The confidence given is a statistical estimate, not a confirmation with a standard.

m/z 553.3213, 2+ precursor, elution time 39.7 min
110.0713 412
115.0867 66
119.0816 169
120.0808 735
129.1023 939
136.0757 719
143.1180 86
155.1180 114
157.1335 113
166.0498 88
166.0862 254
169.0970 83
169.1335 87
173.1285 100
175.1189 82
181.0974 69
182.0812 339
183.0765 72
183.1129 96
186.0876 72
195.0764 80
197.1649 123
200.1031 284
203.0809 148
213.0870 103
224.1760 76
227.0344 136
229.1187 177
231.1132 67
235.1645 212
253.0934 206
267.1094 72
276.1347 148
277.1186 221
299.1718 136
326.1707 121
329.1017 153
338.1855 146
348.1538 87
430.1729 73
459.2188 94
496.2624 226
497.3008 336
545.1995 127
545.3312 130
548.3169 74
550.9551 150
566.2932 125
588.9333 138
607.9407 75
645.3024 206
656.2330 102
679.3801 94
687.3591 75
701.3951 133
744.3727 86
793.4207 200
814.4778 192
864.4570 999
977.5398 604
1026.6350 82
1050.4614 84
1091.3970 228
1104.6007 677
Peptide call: KLANIVERY
Posterior probability: 0.90
Close rivals: KLANIDYLR (prob. 0.10)
The fragments do not clearly separate these candidates.
Molecular formula: C50H84N14O14 | Calculated monoisotopic mass: 1104.6291 Da | Error: -1.0 ppm | Explained intensity: 27% | Cleavages seen: 7 of 8 | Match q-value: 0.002 | Organism: Homo sapiens | Measured neutral mass: 1104.628 Da | Order taken from the database: V6-E7
Marked peaks for the first candidate: 864.46 = y7; 136.08 = immonium Y; 977.54 = y8; 182.08 = y1; 793.42 = y6; 338.19 = y2; 299.17 = LAN internal; 566.29 = y4; 679.38 = y5; 224.18 = b2-H2O

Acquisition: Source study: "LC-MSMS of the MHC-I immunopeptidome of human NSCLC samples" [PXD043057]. The sample analysed here came from Homo sapiens. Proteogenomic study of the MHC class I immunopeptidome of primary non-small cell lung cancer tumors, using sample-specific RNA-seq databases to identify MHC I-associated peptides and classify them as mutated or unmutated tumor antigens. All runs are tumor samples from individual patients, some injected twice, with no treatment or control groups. Experimental condition: material: lung tumor tissue; clinical group: non-small cell lung carcinoma; extract: MHC class I immunoprecipitation (W6/32), eluted peptides. No enzymatic digestion preceded the measurement of these peptides. The instrument in this experiment was orbitrap.